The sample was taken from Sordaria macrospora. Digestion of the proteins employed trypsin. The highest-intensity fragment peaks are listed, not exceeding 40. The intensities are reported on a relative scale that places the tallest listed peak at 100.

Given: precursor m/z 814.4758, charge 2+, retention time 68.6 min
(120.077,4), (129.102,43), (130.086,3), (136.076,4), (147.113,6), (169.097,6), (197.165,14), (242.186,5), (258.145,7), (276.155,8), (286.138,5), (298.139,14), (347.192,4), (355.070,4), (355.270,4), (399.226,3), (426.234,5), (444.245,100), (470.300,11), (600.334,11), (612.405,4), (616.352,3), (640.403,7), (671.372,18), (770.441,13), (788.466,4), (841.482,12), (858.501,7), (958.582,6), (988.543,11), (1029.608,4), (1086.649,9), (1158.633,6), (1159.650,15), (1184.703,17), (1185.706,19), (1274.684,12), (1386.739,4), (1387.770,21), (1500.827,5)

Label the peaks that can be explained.
y1 +K 147.113; y2 +E 276.155; y3 +A 347.192; y4 +P 444.245; y6 +GV 600.334; y7 +A 671.372; y8 +V 770.441; y9 +A 841.482; y10 +F 988.543; b2 +KI 242.186; b3 +L 355.270; b4 +D 470.300; b6 +GL 640.403; b8 +FA 858.501; b12 1184.703; y1-H2O 129.102; y1-NH3 130.086; y2-H2O 258.145; y4-H2O 426.234; a6 612.405; internal-PA 169.097; internal-LDG 286.138; internal-PAE 298.139; internal-ILDG 399.226; b12 isotope 1185.706

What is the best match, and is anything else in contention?
KILDGLFAVAGVPAEK
How sure: very high
Could also be: n/a

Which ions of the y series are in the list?
y1, y2, y3, y4, y6, y7, y8, y9 and y10.

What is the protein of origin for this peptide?
Histidine--tRNA ligase, mitochondrial (SMACR_05873, A0A8S8ZJA7), residues 237 to 252.